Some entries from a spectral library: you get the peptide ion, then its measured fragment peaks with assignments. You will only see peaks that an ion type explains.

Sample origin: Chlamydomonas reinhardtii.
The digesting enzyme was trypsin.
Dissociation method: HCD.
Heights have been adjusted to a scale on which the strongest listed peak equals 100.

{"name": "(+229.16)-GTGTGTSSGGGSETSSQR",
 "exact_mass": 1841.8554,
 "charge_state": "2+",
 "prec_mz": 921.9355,
 "mz": [175.118, 230.169, 287.190, 303.177, 388.238, 445.259, 546.308, 578.289, 791.407, 912.928, 965.426, 1049.497, 1052.457, 1136.533, 1139.487, 1265.572, 1297.566, 1455.633],
 "abundance": [50, 52, 13, 13, 36, 12, 17, 51, 15, 100, 33, 18, 45, 19, 17, 17, 32, 16],
 "assignment": ["y1", "whole tag", "b1", "y2", "b2", "b3", "b4", "y5", "b7", "precursor-H2O²⁺", "y10", "b11", "y11", "b12", "y12", "b13", "y14", "y16"]}
Probability correct: 0.99